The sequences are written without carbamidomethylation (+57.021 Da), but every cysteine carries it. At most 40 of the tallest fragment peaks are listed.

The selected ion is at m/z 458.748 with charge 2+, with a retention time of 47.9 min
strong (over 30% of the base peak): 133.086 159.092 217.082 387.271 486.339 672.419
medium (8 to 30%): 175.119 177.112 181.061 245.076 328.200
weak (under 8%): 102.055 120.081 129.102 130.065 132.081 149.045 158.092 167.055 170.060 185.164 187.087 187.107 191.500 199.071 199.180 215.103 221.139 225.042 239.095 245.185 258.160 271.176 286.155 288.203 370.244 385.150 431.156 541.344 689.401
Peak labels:
y(1) 175.119
y(2) 288.203
y(3) 387.271
y(4) 486.339
y(5) 672.419
b(2) 245.076
b(3) 431.156
y(1)-17 158.092
y(2)-17 271.176
y(3)-17 370.244
y(5)-17(2+) 328.200
a(2) 217.082
internal WV-28 258.160
internal WV 286.155
E immonium 102.055
W immonium 159.092
Peptide call: DEWVVLR
Conf.: 0.99
Mods: none; Calculated monoisotopic mass: 915.4814 Da; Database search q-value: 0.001; Species: Mycobacterium tuberculosis; Measured neutral mass: 915.481 Da; Residues the ladder does not order: D1-E2

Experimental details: The study's record names Homo sapiens and Mycobacterium tuberculosis H37Rv. Sample details: material: exhaled breath condensate; extract: total protein, trypsin digest. Peptides were generated by digestion with trypsin. The measurements were made on Q Exactive HF-X.